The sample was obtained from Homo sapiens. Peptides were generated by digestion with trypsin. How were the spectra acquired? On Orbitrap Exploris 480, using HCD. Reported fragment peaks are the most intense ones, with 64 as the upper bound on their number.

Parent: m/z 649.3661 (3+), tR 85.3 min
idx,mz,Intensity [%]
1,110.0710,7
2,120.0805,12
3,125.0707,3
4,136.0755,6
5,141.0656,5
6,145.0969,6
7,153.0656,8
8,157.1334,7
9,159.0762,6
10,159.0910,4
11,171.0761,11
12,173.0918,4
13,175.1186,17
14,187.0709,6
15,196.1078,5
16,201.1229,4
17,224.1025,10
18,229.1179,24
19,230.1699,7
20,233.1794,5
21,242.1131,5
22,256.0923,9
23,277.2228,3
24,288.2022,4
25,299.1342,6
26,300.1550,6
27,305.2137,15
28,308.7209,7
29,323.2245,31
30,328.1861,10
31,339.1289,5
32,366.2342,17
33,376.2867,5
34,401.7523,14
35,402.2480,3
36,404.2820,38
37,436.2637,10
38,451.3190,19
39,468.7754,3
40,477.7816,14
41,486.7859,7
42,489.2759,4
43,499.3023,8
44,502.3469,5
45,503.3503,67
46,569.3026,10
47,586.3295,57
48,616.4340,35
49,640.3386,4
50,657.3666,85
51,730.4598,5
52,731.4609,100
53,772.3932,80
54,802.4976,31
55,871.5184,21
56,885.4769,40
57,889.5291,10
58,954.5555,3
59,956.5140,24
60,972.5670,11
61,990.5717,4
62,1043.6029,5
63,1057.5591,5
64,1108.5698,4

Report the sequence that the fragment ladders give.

The precursor has m/z 649.3661 and charge 3+, which gives a neutral mass of 1945.076 Da.

With water plus a proton (19.018) as the starting point, the y ladder from the C-terminus reads:
y1 175.1186: +156.1008 = R
y2 288.2022: +113.0836 = L/I
y3 402.2480: +114.0458 = N
y4 489.2759: +87.0279 = S
y5 586.3295: +97.0536 = P
y6 657.3666: +71.0371 = A
y7 772.3932: +115.0266 = D
y8 885.4769: +113.0837 = L/I
y9 956.5140: +71.0371 = A
y10 1057.5591: +101.0451 = T
Spacing between the final y ion and MH+: 888.52 = a gap that this step does not resolve

The b series goes from the N-terminus, and its starting value is a proton (1.007):
b1 404.2820: +403.2747 = V with the terminal +304.21
b2 503.3503: +99.0683 = V
b3 616.4340: +113.0837 = L/I
b4 731.4609: +115.0269 = D
b5 802.4976: +71.0367 = A
b6 889.5291: +87.0315 = S
b7 990.5717: +101.0426 = T

The matched peptide reads (+304.21)-VVIDASTAIDAPSNLR and has a calculated mass of 1945.080 Da. These steps cannot tell L from I.

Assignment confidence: 0.99
Interpreted peaks: 175.1186 [y1] | 288.2022 [y2] | 402.2480 [y3] | 489.2759 [y4] | 586.3295 [y5] | 657.3666 [y6] | 772.3932 [y7] | 885.4769 [y8] | 956.5140 [y9] | 1057.5591 [y10] | 404.2820 [b1] | 503.3503 [b2] | 616.4340 [b3] | 731.4609 [b4] | 802.4976 [b5] | 889.5291 [b6] | 990.5717 [b7] | 569.3026 [y5-17] | 640.3386 [y6-17] | 871.5184 [b6-18] | 972.5670 [b7-18] | 1043.6029 [b8-18] | 376.2867 [a1] | 141.0656 [AS-18 internal] | 145.0969 [TA-28 internal] | 159.0762 [AS internal] | 173.0918 [TA internal] | 187.0709 [DA internal] | 201.1229 [ID-28 internal] | 229.1179 [ID internal] | 299.1342 [PSN internal] | 300.1550 [IDA internal] | 328.1861 [VID internal] | 305.2137 [tag ion]